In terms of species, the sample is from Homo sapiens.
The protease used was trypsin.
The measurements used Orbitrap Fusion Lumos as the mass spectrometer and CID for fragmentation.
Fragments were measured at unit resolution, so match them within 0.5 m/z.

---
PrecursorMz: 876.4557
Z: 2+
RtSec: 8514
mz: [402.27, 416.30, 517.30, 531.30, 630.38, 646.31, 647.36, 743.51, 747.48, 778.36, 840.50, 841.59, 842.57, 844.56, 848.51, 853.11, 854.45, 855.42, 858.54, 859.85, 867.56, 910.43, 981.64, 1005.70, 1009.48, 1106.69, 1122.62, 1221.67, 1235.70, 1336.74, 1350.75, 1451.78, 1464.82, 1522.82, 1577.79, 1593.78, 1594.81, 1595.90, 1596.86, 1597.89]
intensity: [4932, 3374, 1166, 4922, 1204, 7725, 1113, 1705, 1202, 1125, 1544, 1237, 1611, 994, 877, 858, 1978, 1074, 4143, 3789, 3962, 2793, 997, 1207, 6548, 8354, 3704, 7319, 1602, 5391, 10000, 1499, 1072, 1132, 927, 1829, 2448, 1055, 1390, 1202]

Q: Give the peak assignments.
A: 402.27 = y3 +NLR, 517.30 = y4 +D, 630.38 = y5 +L, 743.51 = y6 +I, 842.57 = y7 +V, 1005.70 = y8 +Y, 1106.69 = y9 +T, 1221.67 = y10 +D, 1336.74 = y11 +D, 1451.78 = y12 +D, 416.30 = b2 +[TMT6plex]-AD, 531.30 = b3 +D, 646.31 = b4 +D, 747.48 = b5 +T, 910.43 = b6 +Y, 1009.48 = b7 +V, 1122.62 = b8 +I, 1235.70 = b9 +L, 1350.75 = b10 +D, 1464.82 = b11 +N, 1577.79 = b12 +L, 867.56 = precursor-H2O^2, 647.36 = b4 M+1

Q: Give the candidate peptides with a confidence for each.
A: [TMT6plex]-ADDDTYVILDNLR
Match confidence: 99%
Alternatives: -